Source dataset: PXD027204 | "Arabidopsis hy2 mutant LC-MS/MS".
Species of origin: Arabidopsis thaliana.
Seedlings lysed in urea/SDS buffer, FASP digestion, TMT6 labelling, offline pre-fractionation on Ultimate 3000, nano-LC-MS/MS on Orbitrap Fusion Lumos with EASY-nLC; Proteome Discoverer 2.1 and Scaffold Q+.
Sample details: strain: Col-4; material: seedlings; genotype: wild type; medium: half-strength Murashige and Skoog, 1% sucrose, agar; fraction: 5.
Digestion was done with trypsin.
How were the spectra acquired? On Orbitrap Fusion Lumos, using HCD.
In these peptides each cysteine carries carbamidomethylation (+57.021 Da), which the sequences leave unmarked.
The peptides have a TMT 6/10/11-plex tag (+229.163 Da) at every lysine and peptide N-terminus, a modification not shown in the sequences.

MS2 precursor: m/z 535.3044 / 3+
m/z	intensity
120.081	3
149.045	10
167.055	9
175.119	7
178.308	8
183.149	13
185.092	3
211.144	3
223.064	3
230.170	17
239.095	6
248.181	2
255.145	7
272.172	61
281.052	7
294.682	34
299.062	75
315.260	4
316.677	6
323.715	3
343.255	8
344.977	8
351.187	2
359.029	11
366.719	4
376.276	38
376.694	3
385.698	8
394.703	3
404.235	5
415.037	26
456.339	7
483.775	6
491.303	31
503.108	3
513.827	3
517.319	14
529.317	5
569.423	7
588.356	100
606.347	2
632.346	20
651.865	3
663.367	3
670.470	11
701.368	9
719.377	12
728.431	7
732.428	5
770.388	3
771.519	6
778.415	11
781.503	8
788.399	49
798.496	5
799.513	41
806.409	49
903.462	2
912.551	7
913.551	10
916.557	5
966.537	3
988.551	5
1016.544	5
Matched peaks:
| m/z | ion |
|---|---|
| 376.28 | y1 |
| 491.30 | y2 |
| 588.36 | y3 |
| 294.68 | y3++ |
| 798.50 | y5 |
| 404.24 | b2 |
| 517.32 | b3 |
| 632.35 | b4 |
| 719.38 | b5 |
| 806.41 | b6 |
| 903.46 | b7 |
| 1016.54 | b8 |
| 701.37 | b5-H2O |
| 788.40 | b6-H2O |
| 778.42 | a6 |
| 988.55 | a8 |
| 183.15 | internal PI-CO |
| 185.09 | internal SP |
| 211.14 | internal PI |
| 230.17 | tag ion |
Top candidate: SSLDSSPIPDK - 99%
Molecular formula: C64[13C]8H120N14[15N]2O24
Mass error: +2.7 ppm
Intensity explained: 49%
Bond coverage: 9 of 10
Measured neutral mass: 1602.891 Da